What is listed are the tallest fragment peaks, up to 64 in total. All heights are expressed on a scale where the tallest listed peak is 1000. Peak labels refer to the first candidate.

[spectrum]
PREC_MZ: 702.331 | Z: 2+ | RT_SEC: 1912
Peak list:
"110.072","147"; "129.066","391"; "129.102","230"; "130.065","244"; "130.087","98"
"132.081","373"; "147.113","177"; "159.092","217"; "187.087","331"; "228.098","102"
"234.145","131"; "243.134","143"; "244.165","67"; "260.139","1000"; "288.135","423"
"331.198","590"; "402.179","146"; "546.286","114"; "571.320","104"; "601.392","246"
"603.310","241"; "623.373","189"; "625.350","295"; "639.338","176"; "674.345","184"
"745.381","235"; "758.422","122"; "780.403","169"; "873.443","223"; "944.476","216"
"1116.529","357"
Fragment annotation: y1 = 147.113, y2 = 234.145, y3 = 331.198, y6 = 546.286, y7 = 603.310, y8 = 674.345, y9 = 745.381, y11 = 873.443, y12 = 944.476, y14 = 1116.529, b2 = 288.135, y1-H2O = 129.102, y1-NH3 = 130.087, a2 = 260.139, AG internal = 129.066, imm. W = 159.092
ID: TWGDAGAAAGGGTPSK
Confidence in the match: 99%
Modified residues: none
Theoretical neutral mass: 1402.6477 Da
Matched intensity: 63%
Bonds covered: 10 of 15
Protein: Protein kinase cAMP-dependent type II regulatory subunit beta (PRKAR2B, A0A9L0TB81)
Measured neutral mass: 1402.647 Da
Order not fixed by the main ion series: T1-W2, G3-D4, G6-A7, G11-T13

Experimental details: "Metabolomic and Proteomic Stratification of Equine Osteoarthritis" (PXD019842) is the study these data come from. Sampled organism(s): Equus caballus. Experimental condition: material: synovial fluid; extract: ProteoMiner depleted. Proteolytic enzyme: trypsin. Run on Q Exactive.